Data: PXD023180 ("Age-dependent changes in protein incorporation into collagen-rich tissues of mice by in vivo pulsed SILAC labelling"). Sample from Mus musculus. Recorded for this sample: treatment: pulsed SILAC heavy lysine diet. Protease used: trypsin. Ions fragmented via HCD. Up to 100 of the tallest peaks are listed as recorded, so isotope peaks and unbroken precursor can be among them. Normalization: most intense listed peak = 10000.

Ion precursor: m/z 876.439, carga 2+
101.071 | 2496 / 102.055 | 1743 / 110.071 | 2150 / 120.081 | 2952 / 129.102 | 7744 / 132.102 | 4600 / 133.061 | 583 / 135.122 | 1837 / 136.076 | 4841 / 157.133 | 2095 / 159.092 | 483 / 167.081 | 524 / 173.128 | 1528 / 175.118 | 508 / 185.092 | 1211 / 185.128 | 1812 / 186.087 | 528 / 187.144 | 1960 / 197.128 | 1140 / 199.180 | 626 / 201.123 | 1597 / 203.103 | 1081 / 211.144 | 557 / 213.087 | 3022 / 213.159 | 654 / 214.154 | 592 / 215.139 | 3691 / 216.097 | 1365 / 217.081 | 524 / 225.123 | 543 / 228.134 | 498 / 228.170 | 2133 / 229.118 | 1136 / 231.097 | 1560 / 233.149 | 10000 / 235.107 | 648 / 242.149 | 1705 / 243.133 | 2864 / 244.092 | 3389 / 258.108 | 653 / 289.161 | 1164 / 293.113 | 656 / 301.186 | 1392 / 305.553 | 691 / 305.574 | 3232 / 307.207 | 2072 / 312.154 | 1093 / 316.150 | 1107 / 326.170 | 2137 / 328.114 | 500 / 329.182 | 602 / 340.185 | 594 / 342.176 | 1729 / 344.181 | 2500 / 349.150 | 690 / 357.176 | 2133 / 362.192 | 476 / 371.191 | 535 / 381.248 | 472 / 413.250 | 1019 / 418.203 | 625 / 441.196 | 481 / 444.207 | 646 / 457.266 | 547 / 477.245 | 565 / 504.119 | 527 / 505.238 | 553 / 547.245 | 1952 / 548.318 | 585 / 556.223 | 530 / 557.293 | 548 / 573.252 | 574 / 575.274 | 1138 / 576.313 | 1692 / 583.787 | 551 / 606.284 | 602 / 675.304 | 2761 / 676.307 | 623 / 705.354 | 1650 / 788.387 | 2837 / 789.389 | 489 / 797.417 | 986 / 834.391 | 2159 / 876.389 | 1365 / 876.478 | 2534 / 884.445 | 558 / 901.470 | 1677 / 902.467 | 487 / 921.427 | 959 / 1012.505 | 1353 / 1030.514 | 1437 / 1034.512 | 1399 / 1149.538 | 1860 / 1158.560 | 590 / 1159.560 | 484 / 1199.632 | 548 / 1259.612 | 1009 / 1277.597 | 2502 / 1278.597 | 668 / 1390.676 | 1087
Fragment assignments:
132.102 → y1
233.149 → y2
362.192 → y3
228.170 → b2
413.250 → b4
576.313 → b5
705.354 → b6
834.391 → b7
921.427 → b8
1034.512 → b9
1149.538 → b10
575.274 → b10²⁺
1277.597 → b11
1390.676 → b12
215.139 → y2-H2O
344.181 → y3-H2O
457.266 → y4-H2O
1158.560 → y10-H2O
211.144 → b2-NH3
548.318 → a5
316.150 → internal SLD
349.150 → internal NAY
357.176 → internal LDQ
371.191 → internal QLE
444.207 → internal SLDQ
477.245 → internal KNAY
101.071 → imm(Q)
102.055 → imm(E)
136.076 → imm(Y)
1159.560 → y10-H2O isotope
1278.597 → b11 isotope
Proposed sequence: VKNAYEESLDQLETL (prob. 0.99)
PTMs: none | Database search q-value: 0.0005 | Source protein: Myosin-4 (Myh4, Q5SX39) | Position in protein: 1488-1502 | Organism: Mus musculus | Precursor neutral mass: 1750.863 Da